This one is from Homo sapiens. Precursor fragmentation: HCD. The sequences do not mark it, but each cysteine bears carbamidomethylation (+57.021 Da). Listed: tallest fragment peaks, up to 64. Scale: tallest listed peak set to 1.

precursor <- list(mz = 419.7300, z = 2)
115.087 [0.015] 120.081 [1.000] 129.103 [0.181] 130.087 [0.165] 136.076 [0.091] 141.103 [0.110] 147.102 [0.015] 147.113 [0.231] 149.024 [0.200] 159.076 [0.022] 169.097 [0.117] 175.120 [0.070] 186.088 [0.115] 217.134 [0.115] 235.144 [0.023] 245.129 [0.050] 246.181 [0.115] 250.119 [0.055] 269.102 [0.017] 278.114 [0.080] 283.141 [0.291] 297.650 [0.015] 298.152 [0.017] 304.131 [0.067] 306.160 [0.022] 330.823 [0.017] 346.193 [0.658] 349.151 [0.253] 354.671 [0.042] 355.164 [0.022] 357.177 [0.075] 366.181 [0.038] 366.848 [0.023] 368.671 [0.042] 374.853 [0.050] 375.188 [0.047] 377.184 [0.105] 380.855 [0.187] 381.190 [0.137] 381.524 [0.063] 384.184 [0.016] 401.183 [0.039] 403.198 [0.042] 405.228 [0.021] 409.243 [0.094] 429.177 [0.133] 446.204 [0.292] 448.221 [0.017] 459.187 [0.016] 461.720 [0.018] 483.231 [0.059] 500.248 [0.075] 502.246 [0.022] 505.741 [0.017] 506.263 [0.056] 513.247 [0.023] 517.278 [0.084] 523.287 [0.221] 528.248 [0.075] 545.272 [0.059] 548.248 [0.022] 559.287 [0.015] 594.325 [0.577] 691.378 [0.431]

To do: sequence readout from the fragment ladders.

With m/z 419.7300 and charge 2+, the precursor has a neutral mass of 837.445 Da.

y series (read from the C-terminus; start 19.018, water plus a proton):
y1 147.113: +128.095 = K
y2 246.181: +99.068 = V
y3 409.243: +163.062 = Y
y4 523.287: +114.044 = N
y5 594.325: +71.038 = A
y6 691.378: +97.053 = P
Subtracting the last y ion from MH+: 147.07 = F

Matched to FPANYVK, 837.438 Da calc.

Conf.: 90%
Explained peaks: 147.113 [y1], 246.181 [y2], 409.243 [y3], 523.287 [y4], 594.325 [y5], 691.378 [y6], 346.193 [y6²⁺], 245.129 [b2], 129.103 [y1-H2O], 130.087 [y1-NH3], 506.263 [y4-NH3], 298.152 [b3-H2O], 217.134 [a2], 141.103 [internal PA-CO], 169.097 [internal PA], 186.088 [internal AN], 250.119 [internal NY-CO], 278.114 [internal NY], 283.141 [internal PAN], 349.151 [internal ANY], 377.184 [internal NYV], 446.204 [internal PANY], 448.221 [internal ANYV], 545.272 [internal PANYV], 120.081 [imm. F], 136.076 [imm. Y]